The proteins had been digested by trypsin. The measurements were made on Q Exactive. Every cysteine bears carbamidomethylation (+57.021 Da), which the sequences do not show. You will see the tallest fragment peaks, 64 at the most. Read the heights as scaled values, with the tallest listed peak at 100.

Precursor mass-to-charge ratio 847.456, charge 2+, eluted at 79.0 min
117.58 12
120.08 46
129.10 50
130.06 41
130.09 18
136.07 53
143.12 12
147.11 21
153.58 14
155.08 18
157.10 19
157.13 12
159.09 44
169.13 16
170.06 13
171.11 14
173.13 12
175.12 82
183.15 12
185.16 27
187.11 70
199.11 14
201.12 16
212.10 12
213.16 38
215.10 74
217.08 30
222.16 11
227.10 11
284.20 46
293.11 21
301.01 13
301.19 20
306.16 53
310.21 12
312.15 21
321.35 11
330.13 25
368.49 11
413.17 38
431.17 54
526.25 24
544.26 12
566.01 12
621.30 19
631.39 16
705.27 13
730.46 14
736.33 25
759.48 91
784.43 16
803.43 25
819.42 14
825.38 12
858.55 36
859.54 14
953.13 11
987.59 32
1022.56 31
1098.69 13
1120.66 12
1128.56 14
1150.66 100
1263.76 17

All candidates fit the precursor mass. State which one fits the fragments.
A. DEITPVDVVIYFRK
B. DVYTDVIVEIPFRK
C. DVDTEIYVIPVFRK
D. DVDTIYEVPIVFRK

Candidate D: DVDTIYEVPIVFRK. Matches among the b and y ions: 1 for A, 2 for B, 7 for C and 10 for D.

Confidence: 99%
Peak assignments:
| m/z | ion |
|---|---|
| 120.08 | immonium F |
| 129.10 | y1-H2O |
| 130.09 | y1-NH3 |
| 136.07 | immonium Y |
| 147.11 | y1 |
| 185.16 | internal IV-CO |
| 187.11 | a2 |
| 213.16 | internal IV |
| 215.10 | b2 |
| 217.08 | internal DT |
| 293.11 | internal YE |
| 310.21 | internal VPI |
| 330.13 | b3 |
| 413.17 | b4-H2O |
| 431.17 | b4 |
| 526.25 | b5-H2O |
| 544.26 | b5 |
| 759.48 | y6 |
| 858.55 | y7 |
| 987.59 | y8 |
| 1150.66 | y9 |
| 1263.76 | y10 |